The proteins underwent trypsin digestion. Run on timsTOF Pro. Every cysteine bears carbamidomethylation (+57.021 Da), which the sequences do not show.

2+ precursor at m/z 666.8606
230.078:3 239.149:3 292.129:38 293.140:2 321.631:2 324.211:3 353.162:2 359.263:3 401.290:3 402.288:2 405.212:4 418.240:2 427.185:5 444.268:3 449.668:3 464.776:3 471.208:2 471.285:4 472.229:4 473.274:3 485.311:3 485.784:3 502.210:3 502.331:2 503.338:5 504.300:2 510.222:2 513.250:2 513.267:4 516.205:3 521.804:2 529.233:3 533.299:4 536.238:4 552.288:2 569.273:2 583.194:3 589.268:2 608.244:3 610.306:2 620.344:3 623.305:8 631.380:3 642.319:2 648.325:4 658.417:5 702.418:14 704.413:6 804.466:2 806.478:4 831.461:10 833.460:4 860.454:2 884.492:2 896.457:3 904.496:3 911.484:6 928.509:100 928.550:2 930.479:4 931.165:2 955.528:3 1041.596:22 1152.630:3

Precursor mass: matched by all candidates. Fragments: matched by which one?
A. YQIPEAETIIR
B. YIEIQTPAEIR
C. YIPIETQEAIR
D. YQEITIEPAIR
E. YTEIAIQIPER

YQIPEAETIIR, candidate A.

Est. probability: 99%
Peak annotations: 401.29 (y3), 502.33 (y4), 631.38 (y5), 702.42 (y6), 831.46 (y7), 928.51 (y8), 1041.60 (y9), 292.13 (b2), 405.21 (b3), 485.31 (y4-NH3), 911.48 (y8-NH3), 1152.63 (y10-NH3), 427.19 (int(PEAE))